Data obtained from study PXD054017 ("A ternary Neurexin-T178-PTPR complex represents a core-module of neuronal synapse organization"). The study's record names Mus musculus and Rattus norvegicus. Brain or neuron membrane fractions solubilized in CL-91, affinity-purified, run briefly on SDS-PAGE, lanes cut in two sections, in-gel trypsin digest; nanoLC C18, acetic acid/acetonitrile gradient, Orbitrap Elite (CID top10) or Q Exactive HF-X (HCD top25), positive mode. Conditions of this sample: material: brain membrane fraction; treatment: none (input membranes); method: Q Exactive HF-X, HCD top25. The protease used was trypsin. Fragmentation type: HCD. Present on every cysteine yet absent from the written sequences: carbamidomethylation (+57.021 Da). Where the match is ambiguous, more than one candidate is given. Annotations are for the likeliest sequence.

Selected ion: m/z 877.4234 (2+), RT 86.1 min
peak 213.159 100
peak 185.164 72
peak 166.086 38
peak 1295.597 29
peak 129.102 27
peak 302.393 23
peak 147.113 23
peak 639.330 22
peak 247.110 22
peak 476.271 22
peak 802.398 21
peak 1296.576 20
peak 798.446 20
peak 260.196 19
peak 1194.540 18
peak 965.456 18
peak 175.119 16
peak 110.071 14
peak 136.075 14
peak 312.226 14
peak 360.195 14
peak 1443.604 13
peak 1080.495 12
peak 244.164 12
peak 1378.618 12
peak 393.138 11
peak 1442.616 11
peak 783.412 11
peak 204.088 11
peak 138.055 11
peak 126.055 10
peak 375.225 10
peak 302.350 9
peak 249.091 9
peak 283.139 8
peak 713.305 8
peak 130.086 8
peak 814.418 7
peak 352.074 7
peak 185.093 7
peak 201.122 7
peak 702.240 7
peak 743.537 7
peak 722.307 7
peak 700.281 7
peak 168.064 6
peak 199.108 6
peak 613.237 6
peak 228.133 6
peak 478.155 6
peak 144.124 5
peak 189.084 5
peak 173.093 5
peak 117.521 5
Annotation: 129.102 y1-H2O, 130.086 y1-NH3, 136.075 imm. Y, 147.113 y1, 185.164 a2, 213.159 b2, 247.110 int(VM(+15.99)), 249.091 int(M(+15.99)T), 260.196 y2, 312.226 b3, 360.195 int(LVM(+15.99)), 375.225 y3, 393.138 int(NDY), 476.271 y4, 478.155 int(M(+15.99)TND), 639.330 y5, 713.305 y11-NH3 2+, 802.398 y6, 965.456 y7, 1080.495 y8, 1194.540 y9, 1295.597 y10, 1378.618 y11-CH4SO, 1442.616 y11, 1443.604 y11 isotope
Putative IDs:
- VLVM(+15.99)TNDYYYTDIK (0.99)
Calculated monoisotopic mass: 1752.8280 Da
Precursor error: +2.4 ppm
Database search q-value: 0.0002
Neutral mass: 1752.832 Da